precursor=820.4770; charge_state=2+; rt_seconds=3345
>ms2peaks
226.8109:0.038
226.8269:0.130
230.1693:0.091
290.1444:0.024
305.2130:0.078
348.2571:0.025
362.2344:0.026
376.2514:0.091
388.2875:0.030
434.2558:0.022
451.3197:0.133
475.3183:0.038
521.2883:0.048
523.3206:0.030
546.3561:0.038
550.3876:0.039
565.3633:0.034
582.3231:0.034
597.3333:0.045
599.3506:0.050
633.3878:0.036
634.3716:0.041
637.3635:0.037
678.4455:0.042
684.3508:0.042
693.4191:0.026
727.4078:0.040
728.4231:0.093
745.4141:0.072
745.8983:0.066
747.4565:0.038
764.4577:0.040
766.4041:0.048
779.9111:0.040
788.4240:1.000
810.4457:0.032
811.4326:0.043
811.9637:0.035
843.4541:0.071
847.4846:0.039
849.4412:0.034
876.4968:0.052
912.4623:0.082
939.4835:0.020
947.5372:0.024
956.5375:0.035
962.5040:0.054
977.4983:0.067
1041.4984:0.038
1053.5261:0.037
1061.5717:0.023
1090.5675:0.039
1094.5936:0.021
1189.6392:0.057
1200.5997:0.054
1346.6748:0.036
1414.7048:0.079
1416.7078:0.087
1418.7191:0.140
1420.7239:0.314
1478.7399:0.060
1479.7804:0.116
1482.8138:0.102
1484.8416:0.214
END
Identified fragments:
cleaved tag: 305.21
y1: 451.32
b2: 521.29
b3: 634.37
y3: 693.42
b4: 747.46
y4: 764.46
p-NH3²⁺: 811.96
b5: 876.50
b6: 947.54
b7: 1061.57
b8: 1189.64
Putative peptide: (tmtpro)-SELLEANQK(tmtpro)
Posterior probability: 90%
PTMs: a TMTpro tag on the N-terminus and a TMTpro tag on K9; Theoretical neutral mass: 1638.9438 Da; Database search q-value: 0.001; Protein: histidine kinase (Bd3750, Q6MH15); Location: 228-236; Organism: Bdellovibrio bacteriovorus

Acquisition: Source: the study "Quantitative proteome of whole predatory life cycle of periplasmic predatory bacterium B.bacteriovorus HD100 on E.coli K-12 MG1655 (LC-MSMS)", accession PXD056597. Sampled organism(s): Bdellovibrio bacteriovorus HD100. Experimental condition: strain: HD100 and K-12 MG1655; material: cell pellet; genotype: wild type; medium: Ca/HEPES buffer. Digestion protease: trypsin. Measurements were performed with Orbitrap Fusion Lumos as the instrument.